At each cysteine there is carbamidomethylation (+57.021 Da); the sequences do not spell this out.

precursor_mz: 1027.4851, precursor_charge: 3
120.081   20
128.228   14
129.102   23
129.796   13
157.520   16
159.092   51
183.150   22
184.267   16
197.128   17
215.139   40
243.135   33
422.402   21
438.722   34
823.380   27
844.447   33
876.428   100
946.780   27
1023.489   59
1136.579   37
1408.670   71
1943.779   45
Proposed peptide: IEESDMYLHPDLDTWVIFPW[Dioxidation]TAGQGK
Confidence: 0.35
Competing matches: none
Measured neutral mass: 3079.433 Da
Peak identities: 120.081: immonium F, 129.102: y1-H2O+, 159.092: immonium W, 215.139: a2+, 243.135: b2+, 438.722: y8++, 876.428: y8+, 946.780: y24+++, 1023.489: y9+, 1136.579: y10+

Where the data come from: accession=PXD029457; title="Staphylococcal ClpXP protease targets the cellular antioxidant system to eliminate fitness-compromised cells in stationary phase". The sample was prepared from Staphylococcus aureus. 100 µg protein reduced (DTT), alkylated (iodoacetamide), trypsin digested, C18 cleaned; 500 ng on 50 cm PepMap C18 nanoLC, 155 min gradient; Orbitrap Fusion Lumos DDA, HCD, MS1 120k, MS2 30k. Enzyme: trypsin. Instrument | Orbitrap Fusion Lumos.